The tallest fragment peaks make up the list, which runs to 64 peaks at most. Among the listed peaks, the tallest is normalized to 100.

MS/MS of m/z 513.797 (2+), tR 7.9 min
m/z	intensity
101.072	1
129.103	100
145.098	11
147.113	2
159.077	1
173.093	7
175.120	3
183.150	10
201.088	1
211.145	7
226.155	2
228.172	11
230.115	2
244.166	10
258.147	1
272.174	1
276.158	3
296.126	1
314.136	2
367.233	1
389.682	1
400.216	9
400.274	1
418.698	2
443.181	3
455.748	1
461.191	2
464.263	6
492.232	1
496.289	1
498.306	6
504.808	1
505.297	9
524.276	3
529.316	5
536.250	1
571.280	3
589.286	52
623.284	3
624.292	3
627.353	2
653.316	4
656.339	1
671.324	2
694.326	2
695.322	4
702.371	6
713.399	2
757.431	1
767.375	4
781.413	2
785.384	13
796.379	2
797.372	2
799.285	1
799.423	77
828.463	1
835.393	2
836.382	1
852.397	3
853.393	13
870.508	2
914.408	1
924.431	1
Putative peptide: VKPLPSEEK
Estimated probability: 99%
PTMs: none; Monoisotopic mass: 1025.5757 Da; Explained intensity: 67%; Cleavages seen: 7 of 8; Source protein: Co-chaperonin GroES (groES, A0A1M6E6F8); Protein positions: 12-20; Stretches of unproven order: S6-E7
Annotated peaks: 147.113 = y1 | 276.158 = y2 | 492.232 = y4 | 589.286 = y5 | 702.371 = y6 | 799.423 = y7 | 400.216 = y7++ | 464.263 = y8++ | 228.172 = b2 | 129.103 = y1-H2O | 258.147 = y2-H2O | 571.280 = y5-H2O | 781.413 = y7-H2O | 455.748 = y8-NH3++ | 211.145 = b2-NH3 | 226.155 = internal KP | 296.126 = internal PSE-H2O | 314.136 = internal PSE | 443.181 = internal PSEE | 524.276 = internal PLPSE | 653.316 = internal PLPSEE

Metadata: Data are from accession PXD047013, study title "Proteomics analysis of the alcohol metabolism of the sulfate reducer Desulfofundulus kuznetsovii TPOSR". Species sampled: Desulfofundulus sp. TPOSR. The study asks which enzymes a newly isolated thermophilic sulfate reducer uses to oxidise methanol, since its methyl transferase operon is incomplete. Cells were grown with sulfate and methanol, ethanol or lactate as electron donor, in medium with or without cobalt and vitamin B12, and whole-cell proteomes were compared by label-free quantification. The sample: strain: TPOSR (DSM 110707); genome: GCF_011393055.1; material: cells; time: mid-exponential phase. The peptides result from digestion with trypsin. Note that the data were acquired on Orbitrap Exploris 480 with HCD fragmentation.